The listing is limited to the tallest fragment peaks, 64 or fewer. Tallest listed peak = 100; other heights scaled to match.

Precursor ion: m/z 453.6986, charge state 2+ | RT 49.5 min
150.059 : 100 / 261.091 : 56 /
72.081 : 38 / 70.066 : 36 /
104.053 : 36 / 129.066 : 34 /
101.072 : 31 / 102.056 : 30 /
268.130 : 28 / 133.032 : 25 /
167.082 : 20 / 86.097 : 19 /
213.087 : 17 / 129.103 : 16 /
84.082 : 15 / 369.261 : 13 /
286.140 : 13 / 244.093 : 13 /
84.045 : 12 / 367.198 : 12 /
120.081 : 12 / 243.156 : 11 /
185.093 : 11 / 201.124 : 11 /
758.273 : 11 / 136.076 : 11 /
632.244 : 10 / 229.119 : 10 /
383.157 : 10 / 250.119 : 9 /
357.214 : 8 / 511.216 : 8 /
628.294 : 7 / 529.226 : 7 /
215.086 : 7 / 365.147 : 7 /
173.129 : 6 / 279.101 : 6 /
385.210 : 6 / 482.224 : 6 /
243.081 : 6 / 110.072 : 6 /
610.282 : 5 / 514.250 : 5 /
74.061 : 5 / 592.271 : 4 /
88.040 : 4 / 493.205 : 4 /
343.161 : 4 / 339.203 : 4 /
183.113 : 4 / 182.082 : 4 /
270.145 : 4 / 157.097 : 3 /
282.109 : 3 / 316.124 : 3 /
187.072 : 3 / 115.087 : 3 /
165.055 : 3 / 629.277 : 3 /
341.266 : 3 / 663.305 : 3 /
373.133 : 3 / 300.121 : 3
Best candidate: GADPSTVEM - 0.99
PTMs: none
Precursor mass error: +2.9 ppm
Share of listed intensity explained: 69%
Organism: Homo sapiens
Order not shown by the fragments: G1-A2, P4-T6
What each peak is:
| m/z | ion |
|---|---|
| 150.06 | y1 |
| 261.09 | y2-H2O |
| 72.08 | imm V |
| 70.07 | imm P |
| 104.05 | imm M |
| 129.07 | b2 |
| 101.07 | a2 |
| 102.06 | imm E |
| 268.13 | int(PST-H2O) |
| 167.08 | int(PS-H2O) |
| 213.09 | int(DP) |
| 286.14 | int(PST) |
| 244.09 | b3 |
| 84.05 | imm E-H2O |
| 185.09 | int(PS) |
| 201.12 | int(TV) |
| 229.12 | int(VE) |
| 511.22 | b6-H2O |
| 628.29 | b7 |
| 529.23 | b6 |
| 173.13 | int(TV-CO) |
| 279.10 | y2 |
| 385.21 | int(PSTV) |
| 610.28 | b7-H2O |
| 514.25 | int(PSTVE) |
| 74.06 | imm T |
| 88.04 | imm D |
| 183.11 | int(TV-H2O) |
| 157.10 | int(PS-CO) |
| 282.11 | int(DPS-H2O) |
| 187.07 | int(AD) |
| 663.31 | y6 |
| 300.12 | int(DPS) |

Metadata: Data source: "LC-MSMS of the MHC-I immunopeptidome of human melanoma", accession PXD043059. Taxon: Homo sapiens. Experimental condition: extract: MHC class I immunoprecipitated peptides. The peptides were analyzed without enzymatic digestion. The peptides were measured on orbitrap.